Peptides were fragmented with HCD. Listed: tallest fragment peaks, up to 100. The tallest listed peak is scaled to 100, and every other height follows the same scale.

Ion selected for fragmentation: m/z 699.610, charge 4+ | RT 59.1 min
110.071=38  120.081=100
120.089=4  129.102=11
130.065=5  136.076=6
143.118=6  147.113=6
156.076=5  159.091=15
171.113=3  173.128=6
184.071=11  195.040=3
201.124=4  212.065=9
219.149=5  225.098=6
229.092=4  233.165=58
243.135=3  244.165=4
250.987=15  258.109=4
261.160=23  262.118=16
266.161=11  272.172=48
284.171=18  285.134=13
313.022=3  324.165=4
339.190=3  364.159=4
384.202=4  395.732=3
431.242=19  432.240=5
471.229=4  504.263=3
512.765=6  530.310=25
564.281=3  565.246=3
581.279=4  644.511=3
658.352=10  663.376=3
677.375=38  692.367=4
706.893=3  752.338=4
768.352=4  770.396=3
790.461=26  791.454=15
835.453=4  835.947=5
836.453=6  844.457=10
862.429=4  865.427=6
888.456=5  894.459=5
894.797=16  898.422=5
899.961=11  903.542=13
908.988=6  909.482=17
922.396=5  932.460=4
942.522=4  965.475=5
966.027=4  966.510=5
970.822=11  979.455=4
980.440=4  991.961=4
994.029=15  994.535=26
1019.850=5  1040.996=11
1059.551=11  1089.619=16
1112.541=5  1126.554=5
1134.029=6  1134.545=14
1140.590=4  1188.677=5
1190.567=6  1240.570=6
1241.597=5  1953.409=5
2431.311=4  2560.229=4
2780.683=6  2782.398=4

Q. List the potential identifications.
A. NPEHSLMGLEQFSHVWILFVFHK
Assignment confidence: secure
Also possible: n/a

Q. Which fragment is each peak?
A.
* 110.071 = Imm-H
* 120.081 = Imm-F
* 129.102 = y1-H2O
* 143.118 = int. GL-CO
* 147.113 = y1
* 159.091 = Imm-W
* 171.113 = int. GL
* 173.128 = int. SL-CO
* 201.124 = int. SL
* 225.098 = int. HS
* 233.165 = int. LF-CO
* 243.135 = int. LE
* 258.109 = int. EQ
* 261.160 = int. LF
* 266.161 = y2-H2O
* 284.171 = y2
* 285.134 = int. FH
* 324.165 = int. SHV
* 339.190 = y5 2+
* 364.159 = int. PEH
* 384.202 = int. VFH
* 395.732 = y6 2+
* 431.242 = y3
* 530.310 = y4
* 663.376 = y10 2+
* 677.375 = y5
* 706.893 = y11 2+
* 790.461 = y6
* 835.453 = y13-H2O 2+
* 835.947 = y13-NH3 2+
* 836.453 = y13-NH3 2+ M+1
* 844.457 = y13 2+
* 894.459 = y22 3+
* 899.961 = y14-H2O 2+
* 903.542 = y7
* 908.988 = y14 2+
* 979.455 = b9
* 994.029 = y16 2+
* 994.535 = y16 2+ M+1
* 1059.551 = y17 2+
* 1089.619 = y8
* 1188.677 = y9

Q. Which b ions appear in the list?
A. b9.

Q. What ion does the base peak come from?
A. Ion: Imm-F. m/z: 120.081. Corresponds to the immonium ion of phenylalanine.

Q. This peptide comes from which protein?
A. tRNA (adenine(37)-N6)-methyltransferase (TRMO, Q9BU70), residues 69 to 91.